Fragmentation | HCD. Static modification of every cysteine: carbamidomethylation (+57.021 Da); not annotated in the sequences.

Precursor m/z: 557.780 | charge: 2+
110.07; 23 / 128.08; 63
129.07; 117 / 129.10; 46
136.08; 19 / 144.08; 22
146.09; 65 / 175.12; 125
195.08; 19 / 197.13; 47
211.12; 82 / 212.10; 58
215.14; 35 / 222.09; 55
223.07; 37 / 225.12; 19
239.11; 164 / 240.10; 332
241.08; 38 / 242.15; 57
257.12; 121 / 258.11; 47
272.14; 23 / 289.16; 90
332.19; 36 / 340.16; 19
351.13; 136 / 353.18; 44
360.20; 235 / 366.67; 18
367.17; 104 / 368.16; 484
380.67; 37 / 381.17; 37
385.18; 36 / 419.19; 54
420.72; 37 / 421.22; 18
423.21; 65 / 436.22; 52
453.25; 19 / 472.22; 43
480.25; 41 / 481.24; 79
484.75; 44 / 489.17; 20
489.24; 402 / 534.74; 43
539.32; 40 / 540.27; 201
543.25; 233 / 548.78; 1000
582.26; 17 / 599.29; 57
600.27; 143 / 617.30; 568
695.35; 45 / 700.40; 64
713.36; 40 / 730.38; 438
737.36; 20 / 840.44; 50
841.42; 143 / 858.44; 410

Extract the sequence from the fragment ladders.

The precursor at m/z 557.780, charge 2+, has a neutral mass of 1113.545 Da.

The y ions, taken from the C-terminus, build up from water plus a proton (19.018):
y1 175.12: +156.10 = R
y2 289.16: +114.04 = N
y3 360.20: +71.04 = A
y4 489.24: +129.04 = E
y5 617.30: +128.06 = Q
y6 730.38: +113.08 = L/I
y7 858.44: +128.06 = Q
Whole peptide (MH+) minus the last y ion: 256.11 = a gap consistent with Q + Q

The b ions, taken from the N-terminus, build up from a proton (1.007):
b2 257.12: +256.11 = a gap consistent with Q + Q
b3 385.18: +128.06 = Q

Result: <256.11>QLQEANR, incomplete where a mass is shown. Leu and Ile weigh the same, so both are written L.

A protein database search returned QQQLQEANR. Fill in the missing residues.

Gap 256.11 -> QQ (256.117)
The whole peptide comes to 1113.553 Da, against 1113.545 measured.

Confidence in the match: good
Identified fragments: 175.12 [y1]; 239.11 [b2-H2O]; 240.10 [b2-NH3]; 242.15 [internal QL]; 257.12 [b2]; 258.11 [internal QE]; 272.14 [y2-NH3]; 289.16 [y2]; 360.20 [y3]; 367.17 [b3-H2O]; 368.16 [b3-NH3]; 385.18 [b3]; 420.72 [y7-H2O++]; 421.22 [y7-NH3++]; 472.22 [y4-NH3]; 480.25 [b4-H2O]; 481.24 [b4-NH3]; 484.75 [y8-H2O++]; 489.24 [y4]; 548.78 [p-H2O++]; 599.29 [y5-H2O]; 600.27 [y5-NH3]; 617.30 [y5]; 713.36 [y6-NH3]; 730.38 [y6]; 737.36 [b6-H2O]; 840.44 [y7-H2O]; 841.42 [y7-NH3]; 858.44 [y7]